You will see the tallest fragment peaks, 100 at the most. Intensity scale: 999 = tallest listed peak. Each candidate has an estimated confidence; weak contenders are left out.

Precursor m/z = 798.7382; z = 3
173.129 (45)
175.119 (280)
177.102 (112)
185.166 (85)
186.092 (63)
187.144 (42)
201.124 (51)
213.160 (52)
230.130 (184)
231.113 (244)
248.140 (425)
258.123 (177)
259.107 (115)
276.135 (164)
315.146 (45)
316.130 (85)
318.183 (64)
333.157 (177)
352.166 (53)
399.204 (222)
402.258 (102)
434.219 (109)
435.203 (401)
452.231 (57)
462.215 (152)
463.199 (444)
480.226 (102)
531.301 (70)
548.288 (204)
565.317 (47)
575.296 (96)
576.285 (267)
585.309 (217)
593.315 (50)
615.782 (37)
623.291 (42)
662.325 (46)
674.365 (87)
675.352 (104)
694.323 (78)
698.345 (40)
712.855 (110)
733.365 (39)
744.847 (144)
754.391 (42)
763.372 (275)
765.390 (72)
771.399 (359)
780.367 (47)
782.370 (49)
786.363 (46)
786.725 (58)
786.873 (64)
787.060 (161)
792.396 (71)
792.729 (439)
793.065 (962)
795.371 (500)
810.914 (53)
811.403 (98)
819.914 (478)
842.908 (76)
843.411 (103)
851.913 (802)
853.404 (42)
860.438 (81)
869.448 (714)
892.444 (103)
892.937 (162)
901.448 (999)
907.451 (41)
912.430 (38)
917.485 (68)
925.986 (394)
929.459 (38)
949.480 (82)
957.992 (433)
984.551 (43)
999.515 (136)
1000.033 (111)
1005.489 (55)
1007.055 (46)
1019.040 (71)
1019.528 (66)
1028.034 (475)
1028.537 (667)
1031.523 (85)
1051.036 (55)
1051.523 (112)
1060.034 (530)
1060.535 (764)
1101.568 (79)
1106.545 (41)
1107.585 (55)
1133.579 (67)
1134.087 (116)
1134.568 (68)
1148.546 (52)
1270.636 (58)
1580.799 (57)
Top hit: QFGFIVLTTSAGIM[Oxidation]DHEEARR
Match probability: 0.99
Modified residues: oxidation on M14 | Mass error: +5.4 ppm | Cleavages seen: 14 of 20 | Species: Homo sapiens | Order taken from the database: S10-M14, H16-E17, A19-R20
Assignments: {"y1": 175.12, "int IV-CO": 185.17, "int IV": 213.16, "a2": 248.14, "b2-H2O": 258.12, "b2-NH3": 259.11, "b2": 276.14, "b3-H2O": 315.15, "b3-NH3": 316.13, "int GFI": 318.18, "b3": 333.16, "int FGF": 352.17, "y6++": 399.20, "y3": 402.26, "a4": 452.23, "b4-H2O": 462.22, "b4-NH3": 463.20, "b4": 480.23, "y4": 531.30, "a5": 565.32, "b5-H2O": 575.30, "b5-NH3": 576.29, "b5": 593.32, "y12-CH4SO++": 662.33, "b6-H2O": 674.37, "b6-NH3": 675.35, "y12++": 694.32, "y13++": 744.85, "y14-CH4SO++": 763.37, "y14-H2O++": 786.36, "parent-H2O+++": 792.73, "parent-NH3+++": 793.07, "y14++": 795.37, "y15-CH4SO++": 819.91, "y15-H2O++": 842.91, "y15-H2O++ isotope": 843.41, "y15++": 851.91, "y16-CH4SO++": 869.45, "y16-H2O++": 892.44, "y16-NH3++": 892.94, "y16++": 901.45, "y7": 912.43, "y17-CH4SO++": 925.99, "y17-NH3++": 949.48, "y17++": 957.99, "y19-CH4SO++": 1028.03, "y19-CH4SO++ isotope": 1028.54, "y18++": 1031.52, "y19-H2O++": 1051.04, "y19-NH3++": 1051.52, "y19++": 1060.03, "y19++ isotope": 1060.54, "y20-CH4SO++": 1101.57, "y20++": 1133.58, "y20++ isotope": 1134.09}

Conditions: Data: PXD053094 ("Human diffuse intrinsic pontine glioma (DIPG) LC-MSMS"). The sample material stems from Homo sapiens. Experimental condition: material: anti-Flag immunoprecipitate from whole-cell lysate; extract: Flag affinity pull-down, SDS-PAGE gel bands. Digest: trypsin. Precursors were fragmented using HCD; instrument: Q Exactive HF.